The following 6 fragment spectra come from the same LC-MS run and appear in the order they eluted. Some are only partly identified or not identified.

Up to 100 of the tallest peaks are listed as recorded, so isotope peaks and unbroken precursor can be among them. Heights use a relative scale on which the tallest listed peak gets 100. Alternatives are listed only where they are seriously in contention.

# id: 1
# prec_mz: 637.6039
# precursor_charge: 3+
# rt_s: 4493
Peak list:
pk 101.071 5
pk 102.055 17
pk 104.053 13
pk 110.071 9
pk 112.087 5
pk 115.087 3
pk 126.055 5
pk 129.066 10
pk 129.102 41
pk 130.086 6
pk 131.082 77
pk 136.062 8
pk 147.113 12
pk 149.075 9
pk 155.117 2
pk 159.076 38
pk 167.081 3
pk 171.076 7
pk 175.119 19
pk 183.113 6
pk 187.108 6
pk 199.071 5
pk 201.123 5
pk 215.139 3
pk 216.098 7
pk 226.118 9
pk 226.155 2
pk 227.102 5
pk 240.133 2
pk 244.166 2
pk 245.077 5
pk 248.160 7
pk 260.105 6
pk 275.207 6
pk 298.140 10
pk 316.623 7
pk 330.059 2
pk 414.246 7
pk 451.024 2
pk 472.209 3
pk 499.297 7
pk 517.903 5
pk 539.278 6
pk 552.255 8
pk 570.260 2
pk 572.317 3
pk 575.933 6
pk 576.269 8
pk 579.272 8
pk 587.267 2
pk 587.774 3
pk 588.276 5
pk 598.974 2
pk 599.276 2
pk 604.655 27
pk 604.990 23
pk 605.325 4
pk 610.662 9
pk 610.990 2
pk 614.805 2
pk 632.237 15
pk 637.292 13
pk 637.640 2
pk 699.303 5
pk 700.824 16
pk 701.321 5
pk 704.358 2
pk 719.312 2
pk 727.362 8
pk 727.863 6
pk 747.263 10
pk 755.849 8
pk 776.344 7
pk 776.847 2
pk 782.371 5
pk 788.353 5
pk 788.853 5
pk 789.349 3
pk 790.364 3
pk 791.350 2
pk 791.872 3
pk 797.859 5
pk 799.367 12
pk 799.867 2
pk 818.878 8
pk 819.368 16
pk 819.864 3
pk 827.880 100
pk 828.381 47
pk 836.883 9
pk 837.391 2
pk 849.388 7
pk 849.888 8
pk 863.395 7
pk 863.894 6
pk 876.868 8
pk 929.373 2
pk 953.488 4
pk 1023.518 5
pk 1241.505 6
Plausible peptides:
1. SAGSLRPSQS[+79.9663]LDC[+57.0215]C[+57.0215]HR - 75%
2. SAGSLRPS[+79.9663]QSLDC[+57.0215]C[+57.0215]HR - 20%
Species: Homo sapiens
Ions assigned for the first candidate: imm(Q) = 101.071; imm(H) = 110.071; imm(R-NH3) = 112.087; internal-AG = 129.066; a2 = 131.082; b2 = 159.076; y1 = 175.119; internal-SL-H2O = 183.113; internal-SL = 201.123; b3 = 216.098; y4^2+ = 316.623; internal-GSLR = 414.246; y3 = 472.209; b6 = 572.317; y4 = 632.237; y5 = 747.263; y12-H3PO4^2+ = 755.849; y13-H3PO4^2+ = 799.367; y13-H3PO4^2+ 13C = 799.867; y14-H3PO4^2+ = 827.880; y14-H3PO4^2+ 13C = 828.381; y15-H3PO4^2+ = 863.395; y15-H3PO4^2+ 13C = 863.894; y14^2+ = 876.868; y7-H3PO4 = 929.373; b10-H3PO4 = 953.488; y10-H3PO4 = 1241.505

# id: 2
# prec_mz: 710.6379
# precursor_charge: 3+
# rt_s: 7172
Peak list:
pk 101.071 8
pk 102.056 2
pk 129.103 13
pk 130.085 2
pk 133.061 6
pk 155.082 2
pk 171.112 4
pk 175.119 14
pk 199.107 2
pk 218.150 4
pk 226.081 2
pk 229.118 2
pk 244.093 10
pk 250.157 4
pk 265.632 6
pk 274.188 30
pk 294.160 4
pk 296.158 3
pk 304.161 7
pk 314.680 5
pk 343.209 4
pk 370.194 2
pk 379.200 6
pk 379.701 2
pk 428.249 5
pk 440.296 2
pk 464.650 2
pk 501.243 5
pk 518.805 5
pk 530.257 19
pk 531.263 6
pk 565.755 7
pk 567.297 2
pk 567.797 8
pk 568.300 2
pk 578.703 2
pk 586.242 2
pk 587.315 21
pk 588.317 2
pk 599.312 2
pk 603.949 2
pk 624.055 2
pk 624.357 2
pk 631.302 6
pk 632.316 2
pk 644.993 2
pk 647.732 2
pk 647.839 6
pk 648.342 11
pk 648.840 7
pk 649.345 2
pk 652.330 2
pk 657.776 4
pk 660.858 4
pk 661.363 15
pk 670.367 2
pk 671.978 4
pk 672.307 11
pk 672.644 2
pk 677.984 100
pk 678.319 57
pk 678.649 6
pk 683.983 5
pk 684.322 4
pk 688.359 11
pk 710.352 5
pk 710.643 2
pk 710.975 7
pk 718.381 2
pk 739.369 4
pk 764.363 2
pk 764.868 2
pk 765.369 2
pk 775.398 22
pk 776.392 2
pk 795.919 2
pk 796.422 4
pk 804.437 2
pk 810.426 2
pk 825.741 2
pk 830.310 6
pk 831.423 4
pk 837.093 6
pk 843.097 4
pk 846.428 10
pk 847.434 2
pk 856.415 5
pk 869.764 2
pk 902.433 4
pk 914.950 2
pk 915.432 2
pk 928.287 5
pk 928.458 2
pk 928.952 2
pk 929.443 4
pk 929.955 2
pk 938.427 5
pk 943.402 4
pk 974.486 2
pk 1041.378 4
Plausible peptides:
1. DGSKS[+79.9663]EDELDQASTPTDVR - 70%
2. DGS[+79.9663]KSEDELDQASTPTDVR - 30%
Species: Homo sapiens
Ions assigned for the first candidate: imm(Q) = 101.071; imm(E) = 102.056; internal-TP-CO = 171.112; y1 = 175.119; internal-TP = 199.107; internal-LD = 229.118; internal-DQ = 244.093; y2 = 274.188; y5^2+ = 294.160; y7-H2O^2+ = 379.200; y7-H2O^2+ 13C = 379.701; b8^2+ = 464.650; b10^2+ = 578.703; b6-H3PO4 = 586.242; y5 = 587.315; y5 13C = 588.317; y6 = 688.359; y7 = 775.398; b8-H3PO4 = 830.310; y8 = 846.428; y8 13C = 847.434; b8 = 928.287; b9-H3PO4 = 943.402; y9 = 974.486; b9 = 1041.378

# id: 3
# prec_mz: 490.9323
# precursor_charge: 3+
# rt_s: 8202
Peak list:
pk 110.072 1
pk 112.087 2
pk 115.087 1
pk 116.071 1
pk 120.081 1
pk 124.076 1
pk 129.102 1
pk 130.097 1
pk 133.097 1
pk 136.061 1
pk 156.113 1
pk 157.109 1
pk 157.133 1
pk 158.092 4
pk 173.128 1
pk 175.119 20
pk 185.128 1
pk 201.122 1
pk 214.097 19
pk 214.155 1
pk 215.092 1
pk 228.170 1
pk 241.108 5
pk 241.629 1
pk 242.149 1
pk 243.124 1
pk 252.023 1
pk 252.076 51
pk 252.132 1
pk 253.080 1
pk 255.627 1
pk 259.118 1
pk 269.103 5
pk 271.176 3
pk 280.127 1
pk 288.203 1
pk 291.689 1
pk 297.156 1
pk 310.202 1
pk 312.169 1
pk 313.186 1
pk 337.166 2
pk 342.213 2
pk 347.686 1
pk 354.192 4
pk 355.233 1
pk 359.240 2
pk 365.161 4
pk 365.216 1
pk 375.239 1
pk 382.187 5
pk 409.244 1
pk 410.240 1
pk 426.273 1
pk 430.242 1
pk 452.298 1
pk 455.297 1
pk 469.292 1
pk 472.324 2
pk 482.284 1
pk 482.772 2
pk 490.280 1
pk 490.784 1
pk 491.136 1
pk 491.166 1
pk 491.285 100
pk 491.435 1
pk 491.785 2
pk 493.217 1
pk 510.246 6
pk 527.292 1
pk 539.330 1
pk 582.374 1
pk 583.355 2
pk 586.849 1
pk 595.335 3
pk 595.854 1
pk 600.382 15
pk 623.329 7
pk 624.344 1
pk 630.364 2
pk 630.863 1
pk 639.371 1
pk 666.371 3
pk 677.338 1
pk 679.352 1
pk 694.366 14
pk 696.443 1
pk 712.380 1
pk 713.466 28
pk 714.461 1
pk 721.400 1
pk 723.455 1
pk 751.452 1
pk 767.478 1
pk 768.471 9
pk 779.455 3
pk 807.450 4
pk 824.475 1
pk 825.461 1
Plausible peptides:
1. LSLLRS[+79.9663]PPPPSAR - 85%
Species: Homo sapiens | Order not shown by the fragments: L3-S6, P10-A12
Ions assigned: imm(R-NH3) = 112.087; y1-H2O = 157.109; y1-NH3 = 158.092; a2 = 173.128; y1 = 175.119; b2 = 201.122; b7-H3PO4^2+ = 375.239; y4 = 430.242; y5 = 527.292; y11-H3PO4^2+ = 586.849; y6 = 624.344; y12-H3PO4^2+ = 630.364; y12-H3PO4^2+ 13C = 630.863; y12^2+ = 679.352; y7 = 721.400

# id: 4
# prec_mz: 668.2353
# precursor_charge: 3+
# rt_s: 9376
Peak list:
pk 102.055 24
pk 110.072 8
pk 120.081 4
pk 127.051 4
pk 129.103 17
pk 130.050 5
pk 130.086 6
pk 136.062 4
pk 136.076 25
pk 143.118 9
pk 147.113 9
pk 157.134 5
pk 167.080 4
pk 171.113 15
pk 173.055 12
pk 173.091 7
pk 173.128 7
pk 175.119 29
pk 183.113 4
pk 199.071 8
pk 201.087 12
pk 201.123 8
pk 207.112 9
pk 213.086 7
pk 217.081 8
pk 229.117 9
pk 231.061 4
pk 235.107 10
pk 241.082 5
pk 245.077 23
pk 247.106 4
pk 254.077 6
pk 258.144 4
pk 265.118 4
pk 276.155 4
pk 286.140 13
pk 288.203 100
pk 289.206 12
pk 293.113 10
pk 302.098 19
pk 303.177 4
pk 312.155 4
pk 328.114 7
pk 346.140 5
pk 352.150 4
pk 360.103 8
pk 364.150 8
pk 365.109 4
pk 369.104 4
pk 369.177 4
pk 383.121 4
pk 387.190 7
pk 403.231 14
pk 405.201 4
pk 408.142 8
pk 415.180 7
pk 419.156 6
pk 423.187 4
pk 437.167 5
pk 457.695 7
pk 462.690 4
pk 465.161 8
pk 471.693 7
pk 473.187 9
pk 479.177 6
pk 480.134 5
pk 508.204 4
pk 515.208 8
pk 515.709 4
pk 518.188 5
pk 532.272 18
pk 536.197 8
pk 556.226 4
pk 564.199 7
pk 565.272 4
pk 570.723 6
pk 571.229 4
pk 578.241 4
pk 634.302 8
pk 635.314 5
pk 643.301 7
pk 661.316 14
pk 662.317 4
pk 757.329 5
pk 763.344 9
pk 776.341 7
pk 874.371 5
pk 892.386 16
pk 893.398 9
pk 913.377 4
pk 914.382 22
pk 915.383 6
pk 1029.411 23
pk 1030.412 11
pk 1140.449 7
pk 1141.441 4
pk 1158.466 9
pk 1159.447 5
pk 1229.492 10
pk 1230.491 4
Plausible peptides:
1. IGDEYAEDS[+79.9663]S[+79.9663]DEEDIR - 98%
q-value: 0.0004 | Species: Homo sapiens | Order not shown by the fragments: I1-G2, A6-S10
Ions assigned: imm(E) = 102.055; imm(Y) = 136.076; a2 = 143.118; b2 = 171.113; y1 = 175.119; a3 = 258.144; b3 = 286.140; y2 = 288.203; y2 13C = 289.206; internal-GDE = 302.098; internal-EYA-H2O = 346.140; internal-EYA = 364.150; a4 = 387.190; y3 = 403.231; internal-DEY = 408.142; b4 = 415.180; y7-H3PO4^2+ = 423.187; internal-GDEY = 465.161; internal-DEYA = 479.177; y4 = 532.272; y9-H3PO4^2+ = 564.199; b5 = 578.241; y5-H2O = 643.301; y5 = 661.316; y5 13C = 662.317; y6 = 776.341

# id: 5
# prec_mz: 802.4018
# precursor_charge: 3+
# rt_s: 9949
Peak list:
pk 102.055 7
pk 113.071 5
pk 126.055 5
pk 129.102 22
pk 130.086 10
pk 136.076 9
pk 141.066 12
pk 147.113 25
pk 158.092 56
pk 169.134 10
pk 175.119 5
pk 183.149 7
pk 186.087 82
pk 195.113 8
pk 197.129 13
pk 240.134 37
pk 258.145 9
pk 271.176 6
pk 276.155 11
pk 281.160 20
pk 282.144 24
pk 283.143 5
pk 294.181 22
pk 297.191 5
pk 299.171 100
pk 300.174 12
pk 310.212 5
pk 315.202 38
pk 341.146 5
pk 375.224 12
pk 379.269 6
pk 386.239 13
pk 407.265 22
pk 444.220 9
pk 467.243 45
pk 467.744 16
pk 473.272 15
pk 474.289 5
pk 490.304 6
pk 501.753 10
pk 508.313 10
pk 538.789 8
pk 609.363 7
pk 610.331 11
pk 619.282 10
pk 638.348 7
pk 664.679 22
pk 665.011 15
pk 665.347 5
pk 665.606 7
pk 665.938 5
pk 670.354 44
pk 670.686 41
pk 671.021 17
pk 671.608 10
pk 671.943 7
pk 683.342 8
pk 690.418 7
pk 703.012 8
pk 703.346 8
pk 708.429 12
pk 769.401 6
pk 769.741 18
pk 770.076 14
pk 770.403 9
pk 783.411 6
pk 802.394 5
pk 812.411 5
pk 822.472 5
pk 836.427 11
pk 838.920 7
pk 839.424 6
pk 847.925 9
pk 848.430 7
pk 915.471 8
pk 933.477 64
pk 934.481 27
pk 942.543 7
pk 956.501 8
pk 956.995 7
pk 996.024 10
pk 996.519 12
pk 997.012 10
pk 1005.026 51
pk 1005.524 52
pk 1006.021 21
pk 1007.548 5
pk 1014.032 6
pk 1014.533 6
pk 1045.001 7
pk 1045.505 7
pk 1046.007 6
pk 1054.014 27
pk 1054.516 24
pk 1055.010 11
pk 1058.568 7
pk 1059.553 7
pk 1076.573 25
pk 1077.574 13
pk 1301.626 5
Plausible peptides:
1. NALPPVLTTVNGQS[+79.9663]PPEHSAPAK - 99%
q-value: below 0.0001 | Species: Homo sapiens | Order not shown by the fragments: N1-A2, P4-S14, P16-E17, P21-A22
Ions assigned: imm(E) = 102.055; y1-H2O = 129.102; y1-NH3 = 130.086; y1 = 147.113; a2 = 158.092; internal-PV-CO = 169.134; b2 = 186.087; internal-PP = 195.113; internal-PV = 197.129; internal-APA = 240.134; a3 = 271.176; b3-H2O = 281.160; b3-NH3 = 282.144; internal-PPV = 294.181; y3-H2O = 297.191; b3 = 299.171; b3 13C = 300.174; internal-PVL = 310.212; y3 = 315.202; y4 = 386.239; internal-LPPV = 407.265; y9^2+ = 467.243; y9^2+ 13C = 467.744; y5 = 473.272; y10-H3PO4^2+ = 501.753; internal-PPVLT = 508.313; internal-PPVLTT = 609.363; y6 = 610.331; internal-PPEHSA = 619.282; y20^3+ = 703.012; y20^3+ 13C = 703.346; parent-H3PO4^3+ = 769.741; parent-H3PO4^3+ 13C = 770.076; parent^3+ = 802.394; y8 = 836.427; y9-H2O = 915.471; y9 = 933.477; y9 13C = 934.481; y19-H3PO4^2+ = 956.501; y19-H3PO4^2+ 13C = 956.995; y20-H3PO4^2+ = 1005.026; y20-H3PO4^2+ 13C = 1005.524; y20-H3PO4^2+ 13C2 = 1006.021; y20-H2O^2+ = 1045.001; y20-H2O^2+ 13C = 1045.505; y20-H2O^2+ 13C2 = 1046.007; y20^2+ = 1054.014; y20^2+ 13C = 1054.516; y20^2+ 13C2 = 1055.010; y13-H3PO4 = 1301.626

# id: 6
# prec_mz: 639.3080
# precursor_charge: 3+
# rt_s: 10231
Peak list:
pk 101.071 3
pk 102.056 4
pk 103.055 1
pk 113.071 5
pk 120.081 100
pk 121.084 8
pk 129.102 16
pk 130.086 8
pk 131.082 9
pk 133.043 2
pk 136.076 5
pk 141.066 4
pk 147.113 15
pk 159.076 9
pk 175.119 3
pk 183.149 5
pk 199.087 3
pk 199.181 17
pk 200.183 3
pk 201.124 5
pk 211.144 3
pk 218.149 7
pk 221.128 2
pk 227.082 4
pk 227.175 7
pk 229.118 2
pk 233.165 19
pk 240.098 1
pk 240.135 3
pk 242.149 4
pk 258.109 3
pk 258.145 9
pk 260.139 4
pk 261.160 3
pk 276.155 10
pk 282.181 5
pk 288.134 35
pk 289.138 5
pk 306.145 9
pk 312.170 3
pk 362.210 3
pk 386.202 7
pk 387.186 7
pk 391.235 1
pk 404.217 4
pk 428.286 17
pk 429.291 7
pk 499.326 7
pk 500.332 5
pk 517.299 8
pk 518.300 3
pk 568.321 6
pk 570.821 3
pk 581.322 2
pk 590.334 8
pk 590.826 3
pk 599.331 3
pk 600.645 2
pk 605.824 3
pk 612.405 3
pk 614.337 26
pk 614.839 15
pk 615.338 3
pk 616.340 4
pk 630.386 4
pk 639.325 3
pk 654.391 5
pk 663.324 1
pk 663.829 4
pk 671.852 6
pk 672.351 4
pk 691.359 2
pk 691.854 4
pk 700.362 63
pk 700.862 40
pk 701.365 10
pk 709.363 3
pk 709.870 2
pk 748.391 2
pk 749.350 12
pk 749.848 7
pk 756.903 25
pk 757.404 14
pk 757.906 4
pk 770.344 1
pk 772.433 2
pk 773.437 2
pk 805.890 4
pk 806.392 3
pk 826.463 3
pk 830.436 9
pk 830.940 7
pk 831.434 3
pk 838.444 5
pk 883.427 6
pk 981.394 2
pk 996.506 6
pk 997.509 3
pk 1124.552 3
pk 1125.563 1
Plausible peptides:
1. GTFLGDSGS[+79.9663]REVLLQEK - 85%
2. GTFLGDS[+79.9663]GSREVLLQEK - 15%
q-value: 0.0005 | Species: Homo sapiens | Order not shown by the fragments: G1-T2, G5-D6, S7-V12
Ions assigned for the first candidate: imm(Q) = 101.071; imm(E) = 102.056; imm(F) = 120.081; imm(F) 13C = 121.084; y1-H2O = 129.102; y1-NH3 = 130.086; a2 = 131.082; b2-H2O = 141.066; y1 = 147.113; b2 = 159.076; internal-LL-CO = 199.181; internal-LL-CO 13C = 200.183; internal-EV-CO = 201.124; internal-LL = 227.175; internal-EV = 229.118; internal-FL-CO = 233.165; internal-QE-H2O = 240.098; internal-LQ = 242.149; internal-QE = 258.109; y2-H2O = 258.145; internal-FL = 261.160; y2 = 276.155; b3-H2O = 288.134; b3-H2O 13C = 289.138; b3 = 306.145; internal-TFL = 362.210; y3-H2O = 386.202; y3-NH3 = 387.186; y3 = 404.217; y4 = 517.299; y4 13C = 518.300; y10-H3PO4^2+ = 570.821; y11-H3PO4^2+ = 614.337; y11-H3PO4^2+ 13C = 614.839; y11-H3PO4^2+ 13C2 = 615.338; y5 = 630.386; y11^2+ = 663.324; y12-H3PO4^2+ = 671.852; y12-H3PO4^2+ 13C = 672.351; y13-H3PO4^2+ = 700.362; y13-H3PO4^2+ 13C = 700.862; y13-H3PO4^2+ 13C2 = 701.365; y13^2+ = 749.350; y13^2+ 13C = 749.848; y14-H3PO4^2+ = 756.903; y14-H3PO4^2+ 13C = 757.404; y14-H3PO4^2+ 13C2 = 757.906; y14^2+ = 805.890; y14^2+ 13C = 806.392; y15-H3PO4^2+ = 830.436; y15-H3PO4^2+ 13C = 830.940; y15-H3PO4^2+ 13C2 = 831.434

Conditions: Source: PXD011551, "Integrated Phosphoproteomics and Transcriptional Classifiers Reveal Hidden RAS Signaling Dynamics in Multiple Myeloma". The analysed material came from Homo sapiens. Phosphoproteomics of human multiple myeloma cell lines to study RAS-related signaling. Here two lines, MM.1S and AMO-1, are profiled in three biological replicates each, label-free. The sample: health: multiple myeloma; strain: AMO-1; extract: phosphopeptide enrichment (Fe3+-IMAC). The protease here was trypsin. Mass spectrometer Q Exactive Plus, fragmentation HCD.